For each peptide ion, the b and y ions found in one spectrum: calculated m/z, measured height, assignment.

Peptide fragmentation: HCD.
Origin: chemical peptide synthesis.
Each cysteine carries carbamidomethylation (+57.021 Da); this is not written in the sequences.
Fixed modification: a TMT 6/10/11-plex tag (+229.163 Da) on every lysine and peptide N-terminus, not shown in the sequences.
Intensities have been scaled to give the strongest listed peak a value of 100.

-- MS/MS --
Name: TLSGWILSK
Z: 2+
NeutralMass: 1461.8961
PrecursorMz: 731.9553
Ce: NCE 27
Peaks
{331.218, 70} <b1>
{376.276, 53} <y1>
{444.302, 77} <b2>
{463.308, 100} <y2>
{531.334, 50} <b3>
{576.392, 90} <y3>
{588.355, 30} <b4>
{689.476, 59} <y4>
{774.435, 65} <b5>
{875.555, 32} <y5>
{887.519, 71} <b6>
{932.577, 50} <y6>
{1019.609, 70} <y7>
{1087.635, 30} <b8>
{1132.693, 35} <y8>

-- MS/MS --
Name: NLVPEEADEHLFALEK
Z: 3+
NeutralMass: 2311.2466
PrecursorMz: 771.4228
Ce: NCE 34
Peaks
{344.213, 7} <b1>
{376.276, 26} <y1>
{457.297, 19} <b2>
{505.318, 34} <y2>
{543.829, 12} <y7++>
{556.366, 79} <b3>
{608.350, 6} <y8++>
{618.402, 38} <y3>
{682.338, 100} <b10++>
{689.440, 56} <y4>
{701.382, 3} <y10++>
{738.880, 43} <b11++>
{765.904, 2} <y11++>
{782.461, 7} <b5>
{812.414, 20} <b12++>
{836.508, 92} <y5>
{847.933, 15} <b13++>
{878.951, 9} <y13++>
{904.475, 3} <b14++>
{911.504, 7} <b6>
{928.486, 1} <y14++>
{949.592, 28} <y6>
{968.996, 2} <b15++>
{982.541, 4} <b7>
{1086.651, 4} <y7>
{1097.568, 20} <b8>
{1226.610, 40} <b9>
{1363.669, 1} <b10>

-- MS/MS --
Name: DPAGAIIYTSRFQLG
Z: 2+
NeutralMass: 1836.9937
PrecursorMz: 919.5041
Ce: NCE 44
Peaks
{345.197, 100} <b1>
{442.250, 8} <b2>
{513.287, 7} <b3>
{570.308, 20} <b4>
{620.352, 3} <y5>
{641.346, 50} <b5>
{707.383, 7} <y6>
{754.430, 33} <b6>
{808.431, 4} <y7>
{867.514, 14} <b7>
{971.495, 8} <y8>
{1030.577, 5} <b8>
{1084.579, 5} <y9>
{1268.700, 2} <y11>
{1325.721, 2} <y12>
{1396.758, 1} <y13>
{1493.811, 24} <y14>

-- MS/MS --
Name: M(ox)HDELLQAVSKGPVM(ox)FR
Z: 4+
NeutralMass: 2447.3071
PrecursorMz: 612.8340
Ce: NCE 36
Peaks
{175.119, 8} <y1>
{257.636, 5} <b2++>
{315.149, 37} <b3++>
{322.187, 2} <y2>
{333.176, 1} <y5++>
{377.206, 3} <b1>
{379.671, 100} <b4++>
{436.213, 52} <b5++>
{492.755, 8} <b6++>
{514.265, 6} <b2>
{540.315, 5} <y7++>
{556.784, 7} <b7++>
{583.831, 20} <y8++>
{629.291, 5} <b3>
{633.366, 20} <y9++>
{665.344, 3} <y5>
{668.884, 35} <y10++>
{691.377, 1} <y16+++>
{722.365, 6} <y6>
{732.913, 35} <y11++>
{758.334, 17} <b4>
{789.455, 14} <y12++>
{845.997, 3} <y13++>
{871.418, 15} <b5>
{910.519, 1} <y14++>
{984.502, 8} <b6>
{1166.655, 1} <y8>

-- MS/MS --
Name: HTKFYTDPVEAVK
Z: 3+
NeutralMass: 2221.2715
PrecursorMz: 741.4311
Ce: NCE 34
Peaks
{367.229, 5} <b1>
{376.276, 19} <y1>
{413.271, 5} <b3++>
{436.276, 1} <y6++>
{468.277, 2} <b2>
{475.344, 8} <y2>
{486.805, 7} <b4++>
{546.381, 11} <y3>
{568.337, 9} <b5++>
{618.861, 6} <b6++>
{675.424, 13} <y4>
{676.374, 100} <b7++>
{724.901, 5} <b8++>
{838.956, 5} <b10++>
{871.545, 37} <y6>
{874.475, 4} <b11++>
{878.008, 1} <y11++>
{924.009, 1} <b12++>
{928.532, 3} <y12++>
{986.572, 3} <y7>
{1087.620, 2} <y8>
{1250.683, 1} <y9>
{1351.741, 3} <b7>

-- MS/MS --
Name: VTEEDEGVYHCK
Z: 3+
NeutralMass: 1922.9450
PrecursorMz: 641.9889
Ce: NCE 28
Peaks
{329.239, 12} <b1>
{337.186, 49} <y3++>
{376.276, 40} <y1>
{418.718, 11} <y4++>
{430.286, 6} <b2>
{496.763, 6} <y6++>
{536.306, 100} <y2>
{559.329, 12} <b3>
{561.284, 4} <y7++>
{673.365, 41} <y3>
{688.371, 15} <b4>
{798.364, 4} <y11++>
{803.398, 53} <b5>
{836.429, 25} <y4>
{932.441, 21} <b6>
{989.462, 63} <b7>
{1088.531, 34} <b8>
{1251.594, 14} <b9>